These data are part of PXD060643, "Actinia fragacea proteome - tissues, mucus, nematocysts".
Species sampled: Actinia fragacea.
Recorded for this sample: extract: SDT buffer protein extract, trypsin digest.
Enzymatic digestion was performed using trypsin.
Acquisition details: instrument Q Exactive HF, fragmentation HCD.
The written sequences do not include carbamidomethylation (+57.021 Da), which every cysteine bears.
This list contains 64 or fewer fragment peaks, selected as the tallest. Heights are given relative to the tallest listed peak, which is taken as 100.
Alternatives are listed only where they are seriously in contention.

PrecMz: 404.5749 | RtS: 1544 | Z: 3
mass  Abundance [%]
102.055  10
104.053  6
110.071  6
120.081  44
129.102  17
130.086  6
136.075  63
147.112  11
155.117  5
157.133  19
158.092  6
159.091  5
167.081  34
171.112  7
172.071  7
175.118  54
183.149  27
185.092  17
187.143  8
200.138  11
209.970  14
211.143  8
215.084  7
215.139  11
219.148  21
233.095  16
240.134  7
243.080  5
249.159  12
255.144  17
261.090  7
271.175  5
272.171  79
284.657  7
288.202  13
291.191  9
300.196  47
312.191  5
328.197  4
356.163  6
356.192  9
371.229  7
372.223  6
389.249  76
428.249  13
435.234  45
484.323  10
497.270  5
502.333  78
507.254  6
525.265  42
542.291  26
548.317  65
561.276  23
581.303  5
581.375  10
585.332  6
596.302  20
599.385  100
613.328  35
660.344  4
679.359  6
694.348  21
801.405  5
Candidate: KELGNAPLTIR
Conf.: confident, 99%
Theoretical neutral mass: 1210.7034 Da
Precursor error: -0.4 ppm
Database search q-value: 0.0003
Protein match: GPI-anchored protein pfl2 (LOC116288024, A0A6P8H562)
Order not shown by the fragments: K1-L3
Peak labels: E immonium at 102.055; y1-17 at 158.092; internal LG at 171.112; internal GN at 172.071; y1 at 175.118; internal PL-28 at 183.149; internal LT-28 at 187.143; internal PL at 211.143; internal LT at 215.139; b2-18 at 240.134; y2-17 at 271.175; y2 at 288.202; y5-18^2 at 291.191; y5^2 at 300.196; internal PLT at 312.191; internal LGNA at 356.192; b3 at 371.229; y3-17 at 372.223; y3 at 389.249; b4 at 428.249; y4-18 at 484.323; y4 at 502.333; b5-17 at 525.265; b5 at 542.291; y5-18 at 581.375; a6 at 585.332; b6-17 at 596.302; y5 at 599.385; b6 at 613.328